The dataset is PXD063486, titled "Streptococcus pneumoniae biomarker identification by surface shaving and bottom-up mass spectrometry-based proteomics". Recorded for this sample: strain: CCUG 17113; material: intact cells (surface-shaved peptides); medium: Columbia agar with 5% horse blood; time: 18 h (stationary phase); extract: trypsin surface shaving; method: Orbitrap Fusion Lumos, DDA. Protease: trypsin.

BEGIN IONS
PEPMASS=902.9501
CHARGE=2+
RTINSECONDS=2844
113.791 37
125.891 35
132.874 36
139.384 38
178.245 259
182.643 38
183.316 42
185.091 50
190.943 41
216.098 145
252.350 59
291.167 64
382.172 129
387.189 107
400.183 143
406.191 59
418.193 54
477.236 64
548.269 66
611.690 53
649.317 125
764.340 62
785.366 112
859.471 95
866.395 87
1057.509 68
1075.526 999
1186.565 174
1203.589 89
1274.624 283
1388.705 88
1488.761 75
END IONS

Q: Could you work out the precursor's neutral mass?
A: 1803.886 Da, obtained as 2 × (m/z − 1.00728).

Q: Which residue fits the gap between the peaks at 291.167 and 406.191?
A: The gap amounts to 115.024; the matching residue is aspartate (D) at residue mass 115.027.

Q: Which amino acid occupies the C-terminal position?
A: Lysine, written K.

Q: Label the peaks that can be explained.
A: 291.167 is y3 +SGK; 406.191 is y4 +D; 477.236 is y5 +A; 548.269 is y6 +A; 649.317 is y7 +T; 764.340 is y8 +D; 1075.526 is y11 +PLT; 1203.589 is y12 +Q; 1274.624 is y13 +A; 1488.761 is y15 +TL; 216.098 is b2 +NT; 418.193 is b4 +TT; 1057.509 is y11-18; 1186.565 is y12-17; 400.183 is b4-18

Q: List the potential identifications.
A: NTTTLAQPLTDTAADSGK (99%)

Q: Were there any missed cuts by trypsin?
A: Zero missed sites.